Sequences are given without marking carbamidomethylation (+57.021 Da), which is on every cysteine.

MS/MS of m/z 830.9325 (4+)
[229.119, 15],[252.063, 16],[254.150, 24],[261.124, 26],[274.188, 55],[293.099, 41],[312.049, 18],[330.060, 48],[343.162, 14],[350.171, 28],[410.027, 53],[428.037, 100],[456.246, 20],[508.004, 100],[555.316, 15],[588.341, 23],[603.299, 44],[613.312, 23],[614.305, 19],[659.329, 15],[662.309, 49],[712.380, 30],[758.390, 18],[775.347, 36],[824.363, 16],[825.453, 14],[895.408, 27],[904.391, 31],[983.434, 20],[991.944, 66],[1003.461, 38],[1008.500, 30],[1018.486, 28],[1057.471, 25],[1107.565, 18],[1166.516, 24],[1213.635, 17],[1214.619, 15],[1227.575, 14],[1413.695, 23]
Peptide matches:
#1 QVDDLEELDIGIQALAAIPVGAAGEGIGESDVR, probability 0.60
#2 something else, probability 0.40
Precursor neutral mass: 3319.701 Da
Fragment annotation: 274.188 [y2]; 662.309 [y6]; 1018.486 [y10]; 1057.471 [b9]; 1413.695 [y15]; 1107.565 [prec^3]; 343.162 [b3]; 1227.575 [b11]

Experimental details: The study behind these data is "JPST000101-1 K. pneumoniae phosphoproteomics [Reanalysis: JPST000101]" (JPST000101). The sample was prepared from Klebsiella pneumoniae. Proteins were subjected to digestion with trypsin. Mass spectrometer used: TripleTOF 5600.